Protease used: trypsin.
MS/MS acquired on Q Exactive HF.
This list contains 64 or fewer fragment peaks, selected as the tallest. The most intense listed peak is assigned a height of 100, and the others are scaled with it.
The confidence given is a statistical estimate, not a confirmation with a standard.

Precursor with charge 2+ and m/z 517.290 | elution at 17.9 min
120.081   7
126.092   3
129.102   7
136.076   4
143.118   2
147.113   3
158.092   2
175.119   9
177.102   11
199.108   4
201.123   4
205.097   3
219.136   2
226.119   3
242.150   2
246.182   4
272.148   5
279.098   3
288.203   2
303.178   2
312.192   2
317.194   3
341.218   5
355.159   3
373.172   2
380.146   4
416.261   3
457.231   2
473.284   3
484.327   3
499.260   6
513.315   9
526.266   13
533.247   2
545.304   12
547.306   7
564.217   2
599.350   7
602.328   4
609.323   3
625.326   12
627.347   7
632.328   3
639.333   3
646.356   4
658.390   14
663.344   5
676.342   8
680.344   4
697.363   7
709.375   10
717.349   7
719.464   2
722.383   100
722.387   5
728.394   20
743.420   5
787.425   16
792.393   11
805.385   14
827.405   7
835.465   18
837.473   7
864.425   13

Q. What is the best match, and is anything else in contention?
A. TPIPVSYTR
Conf.: fairly high
Competing matches: none in contention

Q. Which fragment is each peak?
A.
| m/z | ion |
|---|---|
| 136.076 | imm Y |
| 158.092 | y(1)-17 |
| 175.119 | y(1) |
| 199.108 | b(2) |
| 312.192 | b(3) |
| 526.266 | y(4) |
| 625.326 | y(5) |
| 722.383 | y(6) |
| 835.465 | y(7) |

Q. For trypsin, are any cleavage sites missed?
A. None.

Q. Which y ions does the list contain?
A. y1, y4, y5, y6 and y7.